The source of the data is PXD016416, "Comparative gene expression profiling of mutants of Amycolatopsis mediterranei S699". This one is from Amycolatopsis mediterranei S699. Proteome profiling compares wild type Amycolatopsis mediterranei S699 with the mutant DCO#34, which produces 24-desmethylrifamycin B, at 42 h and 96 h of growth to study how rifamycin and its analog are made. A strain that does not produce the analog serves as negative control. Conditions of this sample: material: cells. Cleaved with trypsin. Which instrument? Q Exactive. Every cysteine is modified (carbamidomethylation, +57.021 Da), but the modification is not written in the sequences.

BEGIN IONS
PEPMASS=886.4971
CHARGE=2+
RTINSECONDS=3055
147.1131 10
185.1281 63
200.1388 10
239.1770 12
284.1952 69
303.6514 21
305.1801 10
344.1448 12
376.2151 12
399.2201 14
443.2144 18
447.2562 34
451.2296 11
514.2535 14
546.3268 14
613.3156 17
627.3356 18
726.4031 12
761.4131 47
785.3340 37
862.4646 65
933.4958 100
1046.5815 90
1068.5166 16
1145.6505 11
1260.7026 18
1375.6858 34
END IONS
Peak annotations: y1+ +K at 147.1131; y3+ +TG at 305.1801; y4+ +A at 376.2151; y5+ +A at 447.2562; y6+ +V at 546.3268; y9+ +GGT at 761.4131; y10+ +T at 862.4646; y11+ +A at 933.4958; y12+ +L at 1046.5815; y13+ +V at 1145.6505; y14+ +D at 1260.7026; y15+ +D at 1375.6858; b2+ +IA at 185.1281; b3+ +V at 284.1952; b6+ +LDD at 627.3356; b7+ +V at 726.4031; int. LDD at 344.1448; int. AVLD at 399.2201; int. VLDD at 443.2144
Call: IAVLDDVLATGGTVAATGK 0.99
PTMs: none
Calculated monoisotopic mass: 1770.9727 Da
Precursor error: +3.9 ppm
Share of listed intensity explained: 83%
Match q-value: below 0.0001
Taxon: Amycolatopsis mediterranei
Precursor neutral mass: 1770.980 Da
Residues whose order the peaks leave open: I1-A2, G11-T13, T17-G18